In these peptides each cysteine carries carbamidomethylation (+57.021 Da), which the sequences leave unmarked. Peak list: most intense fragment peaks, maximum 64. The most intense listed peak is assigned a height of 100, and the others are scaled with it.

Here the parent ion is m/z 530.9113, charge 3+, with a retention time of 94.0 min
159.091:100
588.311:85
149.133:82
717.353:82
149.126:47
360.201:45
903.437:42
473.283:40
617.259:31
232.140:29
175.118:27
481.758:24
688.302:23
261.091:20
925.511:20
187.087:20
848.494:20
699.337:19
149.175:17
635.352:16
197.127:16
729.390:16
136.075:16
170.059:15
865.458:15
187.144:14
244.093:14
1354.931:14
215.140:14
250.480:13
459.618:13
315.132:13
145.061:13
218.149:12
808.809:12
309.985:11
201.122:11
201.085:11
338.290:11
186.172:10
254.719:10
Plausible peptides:
- MELNEAWEDLQGR	high, 99%
Modified residues: none
Formula: C67H103N19O24S
Intensity explained: 55%
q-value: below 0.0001
From protein: Spectrin alpha chain, erythrocytic 1 (SPTA1, P02549)
Position in protein: 1265-1277
What each peak is: 159.091 W immonium | 588.311 y5 | 717.353 y6 | 360.201 y3 | 903.437 y7 | 473.283 y4 | 617.259 b5 | 232.140 y2 | 175.118 y1 | 688.302 b6 | 261.091 b2 | 699.337 y6-18 | 244.093 int NE | 315.132 int NEA | 201.085 int EA

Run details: The sample under study is from Homo sapiens. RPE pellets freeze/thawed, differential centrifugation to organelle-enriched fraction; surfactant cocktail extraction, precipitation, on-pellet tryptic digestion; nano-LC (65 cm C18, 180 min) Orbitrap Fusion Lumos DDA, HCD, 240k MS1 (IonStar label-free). Conditions of this sample: material: retinal pigment epithelium, organelle-enriched fraction; clinical group: early AMD (Minnesota Grading System stage 2). Digestion of the proteins employed trypsin. Data acquired on Orbitrap Fusion Lumos.